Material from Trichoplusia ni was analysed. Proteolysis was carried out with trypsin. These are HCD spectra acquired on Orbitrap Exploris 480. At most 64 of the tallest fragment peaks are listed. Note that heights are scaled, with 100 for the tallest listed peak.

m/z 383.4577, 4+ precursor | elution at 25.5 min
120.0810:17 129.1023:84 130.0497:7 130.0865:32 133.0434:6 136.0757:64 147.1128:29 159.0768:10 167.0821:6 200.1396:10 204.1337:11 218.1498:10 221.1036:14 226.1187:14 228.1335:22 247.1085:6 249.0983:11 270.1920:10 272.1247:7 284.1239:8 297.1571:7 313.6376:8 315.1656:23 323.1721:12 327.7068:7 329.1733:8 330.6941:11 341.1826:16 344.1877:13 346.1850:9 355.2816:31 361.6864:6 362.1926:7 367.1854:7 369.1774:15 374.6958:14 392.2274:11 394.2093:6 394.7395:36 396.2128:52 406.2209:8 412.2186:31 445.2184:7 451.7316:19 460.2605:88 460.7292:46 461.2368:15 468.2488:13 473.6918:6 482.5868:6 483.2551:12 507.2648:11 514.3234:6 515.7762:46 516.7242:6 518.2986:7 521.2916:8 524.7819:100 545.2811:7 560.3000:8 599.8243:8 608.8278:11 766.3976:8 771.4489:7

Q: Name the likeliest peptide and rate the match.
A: AKDPAEMSLRERK
Posterior probability: 99%

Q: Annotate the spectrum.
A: [(129.10, "y1-H2O"), (130.09, "y1-NH3"), (147.11, "y1"), (200.14, "b2"), (270.19, "int(LR)"), (284.12, "int(DPA)"), (297.16, "b3-H2O"), (315.17, "b3"), (341.18, "int(KDP)"), (394.21, "b4-H2O"), (394.74, "y6^2"), (406.22, "y10^3"), (412.22, "b4"), (460.26, "y7^2"), (483.26, "b5"), (515.78, "y8-H2O^2"), (524.78, "y8^2"), (560.30, "y9^2"), (599.82, "y10-H2O^2"), (608.83, "y10^2"), (771.45, "y6-NH3")]